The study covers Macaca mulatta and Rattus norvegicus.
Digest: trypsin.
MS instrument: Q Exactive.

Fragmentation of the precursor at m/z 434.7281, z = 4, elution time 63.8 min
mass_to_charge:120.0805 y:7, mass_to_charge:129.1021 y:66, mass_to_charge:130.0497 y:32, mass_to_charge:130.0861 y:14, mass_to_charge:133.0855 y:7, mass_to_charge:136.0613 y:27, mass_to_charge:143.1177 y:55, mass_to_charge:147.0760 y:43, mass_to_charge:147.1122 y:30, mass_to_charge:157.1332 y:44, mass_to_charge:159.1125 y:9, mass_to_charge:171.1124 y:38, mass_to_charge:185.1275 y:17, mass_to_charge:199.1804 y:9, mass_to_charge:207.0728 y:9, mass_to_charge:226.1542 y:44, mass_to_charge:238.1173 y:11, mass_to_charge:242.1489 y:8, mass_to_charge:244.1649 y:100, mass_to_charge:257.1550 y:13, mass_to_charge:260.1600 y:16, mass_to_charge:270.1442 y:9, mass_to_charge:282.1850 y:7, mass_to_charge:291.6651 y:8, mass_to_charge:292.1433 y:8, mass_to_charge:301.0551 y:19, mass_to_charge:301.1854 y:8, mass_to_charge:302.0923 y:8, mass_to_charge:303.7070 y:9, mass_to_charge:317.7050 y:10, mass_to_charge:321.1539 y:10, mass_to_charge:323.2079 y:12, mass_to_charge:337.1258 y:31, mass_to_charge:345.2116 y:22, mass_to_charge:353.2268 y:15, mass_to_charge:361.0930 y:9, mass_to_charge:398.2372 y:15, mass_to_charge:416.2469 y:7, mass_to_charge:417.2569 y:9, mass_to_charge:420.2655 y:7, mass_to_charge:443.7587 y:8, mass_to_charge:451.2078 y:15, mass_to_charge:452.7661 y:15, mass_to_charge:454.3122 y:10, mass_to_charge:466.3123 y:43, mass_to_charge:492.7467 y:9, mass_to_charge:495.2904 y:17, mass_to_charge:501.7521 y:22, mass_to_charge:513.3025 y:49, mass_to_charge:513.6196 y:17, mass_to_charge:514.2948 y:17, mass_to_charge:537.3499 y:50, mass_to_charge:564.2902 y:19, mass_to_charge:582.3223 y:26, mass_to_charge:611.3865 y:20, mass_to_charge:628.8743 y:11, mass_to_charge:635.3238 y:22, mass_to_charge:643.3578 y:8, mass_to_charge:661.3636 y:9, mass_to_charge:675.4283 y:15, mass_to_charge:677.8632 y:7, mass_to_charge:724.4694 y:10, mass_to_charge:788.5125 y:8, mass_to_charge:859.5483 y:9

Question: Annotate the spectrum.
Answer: 147.1122 y1 +K, 244.1649 y2 +P, 345.2116 y3 +T, 416.2469 y4 +A, 513.3025 y5 +P, 257.1550 y5²⁺, 501.7521 y9²⁺, 171.1124 b2 +VA, 129.1021 y1-H2O, 130.0861 y1-NH3, 226.1542 y2-H2O, 398.2372 y4-H2O, 495.2904 y5-H2O, 582.3223 y6-H3PO4, 291.6651 y6-H3PO4²⁺, 452.7661 y9-H3PO4²⁺, 492.7467 y9-H2O²⁺, 677.8632 y12-H3PO4²⁺, 143.1177 a2, 270.1442 internal-PAT, 323.2079 internal-PPK, 451.2078 internal-IRT[+79.9663], 454.3122 internal-AIIR, 564.2902 internal-IIRT[+79.9663]

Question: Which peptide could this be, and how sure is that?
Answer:
1. VAIIRT[+79.9663]PPKS[+79.9663]PATPK	99%

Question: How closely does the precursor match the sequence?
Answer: The error is -0.1 ppm relative to the theoretical m/z of 434.7281.

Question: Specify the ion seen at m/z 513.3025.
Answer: At m/z 513.3025 the ion is y5, which denotes the last 5 residues (PATPK), charge 1+.